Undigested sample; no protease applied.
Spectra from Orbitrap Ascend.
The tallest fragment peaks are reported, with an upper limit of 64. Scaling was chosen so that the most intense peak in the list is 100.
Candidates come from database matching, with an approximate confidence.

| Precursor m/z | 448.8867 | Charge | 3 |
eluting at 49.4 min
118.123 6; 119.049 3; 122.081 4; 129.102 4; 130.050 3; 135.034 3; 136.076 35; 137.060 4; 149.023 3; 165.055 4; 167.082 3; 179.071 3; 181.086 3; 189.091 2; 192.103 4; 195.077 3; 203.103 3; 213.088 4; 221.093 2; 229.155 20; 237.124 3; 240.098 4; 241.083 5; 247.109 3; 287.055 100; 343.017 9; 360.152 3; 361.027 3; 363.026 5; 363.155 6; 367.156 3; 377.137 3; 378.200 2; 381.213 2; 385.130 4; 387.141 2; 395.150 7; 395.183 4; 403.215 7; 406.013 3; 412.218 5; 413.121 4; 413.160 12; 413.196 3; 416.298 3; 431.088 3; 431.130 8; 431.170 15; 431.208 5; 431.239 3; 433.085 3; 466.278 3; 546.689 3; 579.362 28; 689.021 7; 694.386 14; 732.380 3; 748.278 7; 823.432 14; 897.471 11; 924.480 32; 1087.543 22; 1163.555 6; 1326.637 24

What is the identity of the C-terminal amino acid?
Tyrosine, written Y.

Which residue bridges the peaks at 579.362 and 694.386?
For a gap of 115.024, the match is aspartate (D), with residue mass 115.027.

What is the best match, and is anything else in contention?
QEYTEDLRKY, probability 0.99

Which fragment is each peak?
imm(Y)	136.08
b2-H2O	240.10
b2-NH3	241.08
y6-H2O++	403.22
y6++	412.22
y3	466.28
y4	579.36
y5	694.39
b6-H2O	748.28
y6	823.43
y7	924.48
y8	1087.54

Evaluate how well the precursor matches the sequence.
m/z (calc) = 448.8859; error = +1.9 ppm.

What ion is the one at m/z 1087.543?
That peak, m/z 1087.543, is y8: the last 8 residues (YTEDLRKY), charge 1+.

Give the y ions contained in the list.
y3, y4, y5, y6, y7 and y8.

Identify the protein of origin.
Golgi-resident adenosine 3',5'-bisphosphate 3'-phosphatase (BPNT2, Q9NX62), residues 180 to 189.